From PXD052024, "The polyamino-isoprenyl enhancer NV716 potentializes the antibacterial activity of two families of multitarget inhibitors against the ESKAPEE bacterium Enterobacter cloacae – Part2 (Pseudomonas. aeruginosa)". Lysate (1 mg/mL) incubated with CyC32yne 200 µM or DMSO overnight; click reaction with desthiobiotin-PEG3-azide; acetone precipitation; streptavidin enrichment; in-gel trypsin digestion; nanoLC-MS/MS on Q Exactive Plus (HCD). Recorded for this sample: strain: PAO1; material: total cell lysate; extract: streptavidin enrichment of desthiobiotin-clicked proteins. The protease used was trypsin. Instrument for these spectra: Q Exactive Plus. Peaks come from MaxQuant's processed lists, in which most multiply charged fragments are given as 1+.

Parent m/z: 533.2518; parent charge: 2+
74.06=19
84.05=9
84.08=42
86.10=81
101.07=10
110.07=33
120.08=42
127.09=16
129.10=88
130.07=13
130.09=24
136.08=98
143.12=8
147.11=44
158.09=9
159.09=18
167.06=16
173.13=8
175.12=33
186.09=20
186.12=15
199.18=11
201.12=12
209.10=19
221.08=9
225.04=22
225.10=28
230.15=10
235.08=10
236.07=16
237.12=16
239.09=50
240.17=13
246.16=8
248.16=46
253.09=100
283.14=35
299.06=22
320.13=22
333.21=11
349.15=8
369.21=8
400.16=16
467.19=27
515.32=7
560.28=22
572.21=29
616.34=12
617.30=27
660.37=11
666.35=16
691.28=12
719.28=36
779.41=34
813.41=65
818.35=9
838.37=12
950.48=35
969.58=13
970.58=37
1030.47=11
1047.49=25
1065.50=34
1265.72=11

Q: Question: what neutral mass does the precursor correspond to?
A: The expression (m/z − 1.00728) × 2 evaluates to 1064.489 Da.

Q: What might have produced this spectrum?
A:
#1 DHFD[+57.0215]FVTK 90%

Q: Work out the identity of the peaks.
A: 147.11 [y1 +K]; 248.16 [y2 +T]; 666.35 [y5 +D[+57.0215]FV]; 813.41 [y6 +F]; 950.48 [y7 +H]; 253.09 [b2 +DH]; 400.16 [b3 +F]; 572.21 [b4 +D[+57.0215]]; 719.28 [b5 +F]; 818.35 [b6 +V]; 129.10 [y1-H2O]; 130.09 [y1-NH3]; 230.15 [y2-H2O]; 235.08 [b2-H2O]; 225.10 [a2]; 691.28 [a5]; 1065.50 [prec]; 467.19 [int(FD[+57.0215]F)]; 74.06 [imm T]; 84.08 [imm K-NH3]; 110.07 [imm H]; 120.08 [imm F]